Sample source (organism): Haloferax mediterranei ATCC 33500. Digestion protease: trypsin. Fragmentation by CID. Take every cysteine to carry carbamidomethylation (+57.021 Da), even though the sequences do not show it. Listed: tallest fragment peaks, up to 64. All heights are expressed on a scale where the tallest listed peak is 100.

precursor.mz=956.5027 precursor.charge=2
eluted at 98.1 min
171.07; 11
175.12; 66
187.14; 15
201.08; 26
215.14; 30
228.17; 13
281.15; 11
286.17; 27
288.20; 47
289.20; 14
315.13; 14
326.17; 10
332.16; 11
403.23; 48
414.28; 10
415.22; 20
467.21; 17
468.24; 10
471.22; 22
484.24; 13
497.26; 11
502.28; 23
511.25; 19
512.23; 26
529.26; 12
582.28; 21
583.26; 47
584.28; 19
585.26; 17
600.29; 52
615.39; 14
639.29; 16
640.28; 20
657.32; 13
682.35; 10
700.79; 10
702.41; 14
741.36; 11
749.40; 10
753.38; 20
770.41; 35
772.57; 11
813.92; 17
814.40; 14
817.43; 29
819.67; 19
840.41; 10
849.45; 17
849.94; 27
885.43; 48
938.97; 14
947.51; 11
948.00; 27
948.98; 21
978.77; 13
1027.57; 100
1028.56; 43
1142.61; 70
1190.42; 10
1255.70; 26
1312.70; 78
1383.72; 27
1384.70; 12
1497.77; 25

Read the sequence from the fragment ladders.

In neutral form, the 2+ precursor at m/z 956.5027 has a mass of 1910.991 Da.

y ions: C-terminus first, starting mass water plus a proton (19.018):
y1 175.12: +156.10 = R
y2 288.20: +113.08 = L/I
y3 403.23: +115.03 = D
y5 615.39: +212.16 = a gap that fits L/I + V (order open)
y6 702.41: +87.02 = S
y7 817.43: +115.02 = D
y9 1027.57: +210.14 = a gap that fits L/I + P (order open)
y10 1142.61: +115.04 = D
y11 1255.70: +113.09 = L/I
From: last y ion; to: whole peptide (MH+); difference: 656.30 = an open gap

Start at 1.007 (a proton) and follow the b series from the N-terminus:
b2 215.14: +214.13 = a gap that fits L/I + T (order open)
b3 286.17: +71.03 = A
b4 415.22: +129.05 = E
b5 529.26: +114.04 = N
b6 600.29: +71.03 = A
b7 657.32: +57.03 = G
b8 770.41: +113.09 = L/I
b9 885.43: +115.02 = D

Result: (214.13 Da)AENAGLD(210.14 Da)DS(212.16 Da)DLR, incomplete where a mass is shown. L = Leu or Ile.

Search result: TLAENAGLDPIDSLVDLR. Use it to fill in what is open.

- TL: calculated 214.132, observed 214.13
- PI: calculated 210.137, observed 210.14
- LV: calculated 212.152, observed 212.16
Total: 1910.995 Da calculated, 1910.991 Da from the precursor.

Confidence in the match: 0.99
What each peak is:
ion	m/z
y1 +R	175.12
y2 +L	288.20
y3 +D	403.23
y5 +LV	615.39
y6 +S	702.41
y7 +D	817.43
y9 +PI	1027.57
y10 +D	1142.61
y11 +L	1255.70
y12 +G	1312.70
y13 +A	1383.72
y14 +N	1497.77
y14++	749.40
y15++ +E	813.92
y16++ +A	849.45
b2 +TL	215.14
b3 +A	286.17
b4 +E	415.22
b5 +N	529.26
b6 +A	600.29
b7 +G	657.32
b8 +L	770.41
b9 +D	885.43
b5-H2O	511.25
b5-NH3	512.23
b6-H2O	582.28
b6-NH3	583.26
b7-NH3	640.28
b8-NH3	753.38
p-H2O++	947.51
p-NH3++	948.00
internal AEN	315.13
internal LDP	326.17
y16++ isotope	849.94